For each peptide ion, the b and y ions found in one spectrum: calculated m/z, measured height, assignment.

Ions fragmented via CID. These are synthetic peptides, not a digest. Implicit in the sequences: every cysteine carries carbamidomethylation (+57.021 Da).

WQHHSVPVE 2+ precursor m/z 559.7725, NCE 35
247.129 4 y2
315.145 3 b2
344.182 83 y3
436.712 16 b7(2+)
443.250 5 y4
452.204 13 b3
486.246 70 b8(2+)
530.282 1 y5
589.263 4 b4
667.341 2 y6
676.295 4 b5
775.363 100 b6
804.400 11 y7
872.416 2 b7
971.485 5 b8

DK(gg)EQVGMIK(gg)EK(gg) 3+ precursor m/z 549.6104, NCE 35
244.111 1 b3(2+)
261.156 25 y1
308.140 2 b4(2+)
316.672 8 y3(2+)
357.674 7 b5(2+)
358.172 8 b2
373.214 29 y4(2+)
386.185 8 b6(2+)
390.198 25 y2
438.734 15 y5(2+)
451.705 29 b7(2+)
467.245 22 y6(2+)
487.215 6 b3
508.247 26 b8(2+)
516.779 9 y7(2+)
580.808 2 y8(2+)
615.273 12 b4
629.316 36 b9(2+)
632.336 100 y3
645.330 15 y9(2+)
693.838 32 b10(2+)
714.342 20 b5
745.420 36 y4
771.363 19 b6
876.461 9 y5
902.404 42 b7
933.482 11 y6
1015.488 8 b8
1032.551 1 y7

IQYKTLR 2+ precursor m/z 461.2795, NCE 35
175.119 2 y1
242.150 26 b2
267.158 2 b4(2+)
288.203 3 y2
340.708 4 y5(2+)
389.251 14 y3
405.213 25 b3
517.346 17 y4
680.409 100 y5
747.440 2 b6
808.468 3 y6

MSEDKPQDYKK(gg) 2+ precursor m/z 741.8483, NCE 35
261.156 5 y1
348.122 4 b3
389.251 13 y2
398.203 2 y5(2+)
463.149 20 b4
510.777 28 y7(2+)
552.314 51 y3
568.291 7 y8(2+)
591.244 8 b5
632.812 8 y9(2+)
667.341 21 y4
676.328 11 y10(2+)
688.297 1 b6
795.400 1 y5
816.356 4 b7
892.452 100 y6
931.383 39 b8
1020.547 19 y7
1094.446 17 b9
1135.574 4 y8
1222.541 4 b10

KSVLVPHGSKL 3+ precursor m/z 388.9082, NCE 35
130.602 2 y2(2+)
132.102 6 y1
216.134 2 b2
260.197 2 y2
271.158 4 y5(2+)
319.685 35 y6(2+)
347.229 2 y3
369.219 7 y7(2+)
381.237 8 b7(2+)
404.250 24 y4
409.748 4 b8(2+)
425.761 25 y8(2+)
428.287 7 b4
453.264 2 b9(2+)
475.295 20 y9(2+)
517.311 47 b10(2+)
518.811 100 y10(2+)
527.355 25 b5
541.309 11 y5
624.408 4 b6
638.362 57 y6
737.430 12 y7
850.515 16 y8
905.520 1 b9

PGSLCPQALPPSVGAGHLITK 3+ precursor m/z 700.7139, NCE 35
248.160 1 y2
355.198 1 b4
398.737 3 y8(2+)
515.228 8 b5
540.314 4 y11(2+)
588.840 100 y12(2+)
611.388 2 y5
612.281 3 b6
645.382 5 y13(2+)
668.409 8 y6
680.901 2 y14(2+)
739.446 3 y7
740.340 5 b7
744.930 1 y15(2+)
793.457 12 y16(2+)
796.468 12 y8
811.377 14 b8
813.906 2 b17(2+)
870.448 4 b18(2+)
873.472 6 y17(2+)
895.536 5 y9
924.461 62 b9
926.991 8 b19(2+)
930.014 3 y18(2+)
973.530 2 y19(2+)
977.514 4 b20(2+)
982.568 2 y10
1002.041 2 y20(2+)
1079.621 10 y11
1176.674 19 y12

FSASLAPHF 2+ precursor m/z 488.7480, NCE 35
166.086 16 y1
235.108 27 b2
236.121 3 y4(2+)
303.145 10 y2
306.145 3 b3
371.698 4 y7(2+)
393.177 9 b4
400.198 24 y3
406.208 11 b8(2+)
415.214 3 y8(2+)
471.235 100 y4
506.261 16 b5
577.298 9 b6
584.319 22 y5
671.351 28 y6
742.388 55 y7
811.410 2 b8
829.420 7 y8

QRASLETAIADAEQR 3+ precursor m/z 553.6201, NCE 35
175.119 3 y1
285.167 2 b2
303.178 9 y2
345.164 3 y6(2+)
356.204 1 b3
393.709 7 b7(2+)
401.706 19 y7(2+)
429.227 44 b8(2+)
432.220 20 y3
437.225 3 y8(2+)
485.769 100 b9(2+)
487.749 3 y9(2+)
503.257 20 y4
521.288 94 b10(2+)
578.801 28 b11(2+)
614.320 25 b12(2+)
618.284 65 y5
678.841 21 b13(2+)
685.363 5 b6
687.847 2 y13(2+)
689.321 77 y6
742.871 19 b14(2+)
786.410 3 b7
802.405 24 y7
857.448 25 b8
873.442 2 y8
970.532 3 b9